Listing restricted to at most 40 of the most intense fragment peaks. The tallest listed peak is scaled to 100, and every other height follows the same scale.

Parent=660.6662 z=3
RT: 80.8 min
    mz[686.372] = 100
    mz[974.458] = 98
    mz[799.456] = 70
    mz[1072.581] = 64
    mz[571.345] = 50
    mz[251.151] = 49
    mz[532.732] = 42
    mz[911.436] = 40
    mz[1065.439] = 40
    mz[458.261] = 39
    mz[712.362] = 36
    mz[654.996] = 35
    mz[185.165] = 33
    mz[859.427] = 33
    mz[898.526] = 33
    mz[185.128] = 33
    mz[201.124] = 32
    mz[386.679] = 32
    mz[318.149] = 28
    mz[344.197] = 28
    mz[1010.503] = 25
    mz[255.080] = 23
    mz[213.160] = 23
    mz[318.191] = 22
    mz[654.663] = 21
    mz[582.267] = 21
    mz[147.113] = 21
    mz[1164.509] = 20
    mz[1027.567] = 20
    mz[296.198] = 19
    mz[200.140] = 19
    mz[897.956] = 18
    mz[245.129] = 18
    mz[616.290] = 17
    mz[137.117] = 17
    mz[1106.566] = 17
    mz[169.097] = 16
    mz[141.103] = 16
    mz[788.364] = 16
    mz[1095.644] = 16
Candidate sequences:
#1 QGPANAHNYEVLDLTTAR(+10)	very likely, 90%
Error: +1.6 ppm; Organism: Drosophila melanogaster; Measured neutral mass: 1978.977 Da; Order taken from the database: Q1-G2, P3-Y9, T15-A17
Interpreted peaks:
    mz[686.372] = 100 y6+
    mz[974.458] = 98 n/a
    mz[799.456] = 70 y7+
    mz[1072.581] = 64 n/a
    mz[571.345] = 50 y5+
    mz[251.151] = 49 n/a
    mz[532.732] = 42 b10-H2O++
    mz[911.436] = 40 n/a
    mz[1065.439] = 40 b10-NH3+
    mz[458.261] = 39 y4+
    mz[712.362] = 36 y12-H2O++
    mz[654.996] = 35 p-NH3+++
    mz[185.165] = 33 internal-VL-CO
    mz[859.427] = 33 n/a
    mz[898.526] = 33 y8+
    mz[185.128] = 33 y1+
    mz[201.124] = 32 n/a
    mz[386.679] = 32 b8-H2O++
    mz[318.149] = 28 n/a
    mz[344.197] = 28 n/a
    mz[1010.503] = 25 n/a
    mz[255.080] = 23 n/a
    mz[213.160] = 23 internal-VL
    mz[318.191] = 22 n/a
    mz[654.663] = 21 p-H2O+++
    mz[582.267] = 21 b11-H2O++
    mz[147.113] = 21 n/a
    mz[1164.509] = 20 b11-NH3+
    mz[1027.567] = 20 y9+
    mz[296.198] = 19 n/a
    mz[200.140] = 19 n/a
    mz[897.956] = 18 y16++
    mz[245.129] = 18 n/a
    mz[616.290] = 17 n/a
    mz[137.117] = 17 n/a
    mz[1106.566] = 17 n/a
    mz[169.097] = 16 internal-PA
    mz[141.103] = 16 internal-PA-CO
    mz[788.364] = 16 n/a
    mz[1095.644] = 16 n/a

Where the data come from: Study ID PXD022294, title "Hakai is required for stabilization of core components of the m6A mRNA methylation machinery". Material from Drosophila melanogaster was analysed. The sample: strain: S2R+; material: cells; silac mix: Hakai knockdown (heavy) vs lacZ control knockdown (light), forward. Proteolysis was carried out with trypsin. MS instrument: Q Exactive Plus | fragmentation: HCD.